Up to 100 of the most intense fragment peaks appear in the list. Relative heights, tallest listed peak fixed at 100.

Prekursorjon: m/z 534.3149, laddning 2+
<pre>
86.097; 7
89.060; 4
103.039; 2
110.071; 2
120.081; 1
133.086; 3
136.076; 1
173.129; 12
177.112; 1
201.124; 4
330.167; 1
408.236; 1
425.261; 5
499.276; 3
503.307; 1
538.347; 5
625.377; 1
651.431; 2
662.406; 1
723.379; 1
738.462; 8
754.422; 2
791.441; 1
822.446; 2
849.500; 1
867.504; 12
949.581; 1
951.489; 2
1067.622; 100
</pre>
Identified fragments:
  425.261 y3
  538.347 y4
  651.431 y5
  738.462 y6
  867.504 y7
  201.124 b2
  330.167 b3
  408.236 y3-NH3
  849.500 y7-H2O
  173.129 a2
  1067.622 prec
  86.097 imm. L/I
  110.071 imm. H
Ranked matches:
1. SLESLIHRL (99%)
Formula: C47H82N14O14
Theoretical neutral mass: 1066.6135 Da
Mass error: +1.6 ppm
Share of listed intensity explained: 85%
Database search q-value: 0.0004
Protein: Mediator of RNA polymerase II transcription subunit 18 (MED18, Q9BUE0)
Protein positions: 31-39
Organism: Homo sapiens

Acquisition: This one is from Homo sapiens. The study characterises the HLA class I immunopeptidome of an Ewing sarcoma cell line expressing HLA-A*02:01 to find presented epitopes of the tumour-associated antigen LOXHD1. Cells were analysed before and after interferon gamma exposure, and the eluted peptides were fractionated into pools before LC-MS. Sample conditions: run type: fraction series; strain: SK-N-MC expressing HLA-A*02:01; material: cells; health: Ewing sarcoma; treatment: untreated; extract: HLA class I peptides (bb7.2 immunoprecipitation); fraction: 6. Take into account that no protease digestion was applied to these peptides. Acquisition was done on Orbitrap Fusion.